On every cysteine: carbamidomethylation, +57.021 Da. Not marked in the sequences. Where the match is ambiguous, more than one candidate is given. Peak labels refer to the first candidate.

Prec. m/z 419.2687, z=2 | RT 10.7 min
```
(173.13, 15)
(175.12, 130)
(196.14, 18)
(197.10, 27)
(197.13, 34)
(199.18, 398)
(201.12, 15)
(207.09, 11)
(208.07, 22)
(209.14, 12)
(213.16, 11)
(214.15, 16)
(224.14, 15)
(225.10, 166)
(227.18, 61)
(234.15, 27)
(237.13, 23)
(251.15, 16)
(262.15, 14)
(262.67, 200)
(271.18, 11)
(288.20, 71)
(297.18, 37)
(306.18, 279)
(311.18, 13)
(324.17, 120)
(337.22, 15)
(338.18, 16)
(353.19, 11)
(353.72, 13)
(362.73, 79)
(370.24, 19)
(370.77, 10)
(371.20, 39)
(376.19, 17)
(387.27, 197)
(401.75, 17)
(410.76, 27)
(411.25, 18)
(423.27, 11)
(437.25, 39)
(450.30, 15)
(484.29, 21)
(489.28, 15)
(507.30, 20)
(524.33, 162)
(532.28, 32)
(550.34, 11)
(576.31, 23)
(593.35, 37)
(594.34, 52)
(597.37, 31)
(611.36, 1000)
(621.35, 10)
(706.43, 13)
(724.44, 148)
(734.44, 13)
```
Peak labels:
173.13 internal-IS-CO
175.12 y1+
197.10 internal-SH-CO
199.18 a2+
201.12 internal-IS
207.09 internal-SH-H2O
209.14 internal-HV-CO
213.16 internal-VI
225.10 internal-SH
227.18 b2+
237.13 internal-HV
262.67 y4++
271.18 y2-NH3+
288.20 y2+
297.18 y5-H2O++
306.18 y5++
324.17 internal-SHV
338.18 internal-ISH
353.72 y6-H2O++
362.73 y6++
370.24 y3-NH3+
387.27 y3+
410.76 parent-NH3++
437.25 internal-ISHV
507.30 y4-NH3+
524.33 y4+
550.34 b5+
593.35 y5-H2O+
594.34 y5-NH3+
611.36 y5+
706.43 y6-H2O+
724.44 y6+
Best candidate: LISHVIR
Match confidence: 0.99
Other contenders: nothing close
PTMs: none
Elemental formula: C38H68N12O9
Monoisotopic mass: 836.5232 Da
Backbone bonds with an ion: 6 of 6
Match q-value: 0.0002
Order not shown by the fragments: none

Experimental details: Material from Mustela nigripes was analysed. Experimental condition: material: semen (pooled by diet group); method: C18 nanoLC 60 min, Orbitrap Exploris 480, data-dependent acquisition. The digestion used trypsin.